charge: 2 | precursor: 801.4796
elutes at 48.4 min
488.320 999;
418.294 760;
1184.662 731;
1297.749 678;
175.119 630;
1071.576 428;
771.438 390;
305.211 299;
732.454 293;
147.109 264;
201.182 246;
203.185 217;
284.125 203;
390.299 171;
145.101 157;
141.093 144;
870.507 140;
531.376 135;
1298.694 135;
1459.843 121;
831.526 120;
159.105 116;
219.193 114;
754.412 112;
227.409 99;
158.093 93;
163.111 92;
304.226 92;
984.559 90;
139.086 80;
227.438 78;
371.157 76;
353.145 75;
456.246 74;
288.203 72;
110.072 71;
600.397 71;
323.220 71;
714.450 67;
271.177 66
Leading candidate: [iTRAQ8plex]-IISNVPADSLIR
Confidence: almost certain
Close rivals: none found
Modifications: an iTRAQ 8-plex tag on the N-terminus
Elemental formula: C64[13C]7H124N19[15N]O21
Precursor error: -0.5 ppm
Bonds covered: 8 of 11
Order not fixed by the main ion series: P6-D8, S9-L10
Labelled peaks: 175.12 y1 +R; 288.20 y2 +I; 488.32 y4 +SL; 771.44 y7 +PAD; 870.51 y8 +V; 984.56 y9 +N; 1071.58 y10 +S; 1184.66 y11 +I; 418.29 b1 +[iTRAQ8plex]-I; 531.38 b2 +I; 732.45 b4 +SN; 831.53 b5 +V; 158.09 y1-NH3; 271.18 y2-NH3; 754.41 y7-NH3; 600.40 b3-H2O; 714.45 b4-H2O; 1297.75 b10-NH3; 390.30 a1; 284.13 internal PAD; 371.16 internal PADS; 305.21 whole tag

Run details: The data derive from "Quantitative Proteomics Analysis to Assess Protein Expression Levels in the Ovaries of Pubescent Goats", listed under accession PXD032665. Material from Capra hircus was analysed. The sample: strain: Anhui white goat; material: ovary; itraq mix: prepubertal and pubertal ovaries. Digested with trypsin. Tandem mass spectra were obtained on Q Exactive HF.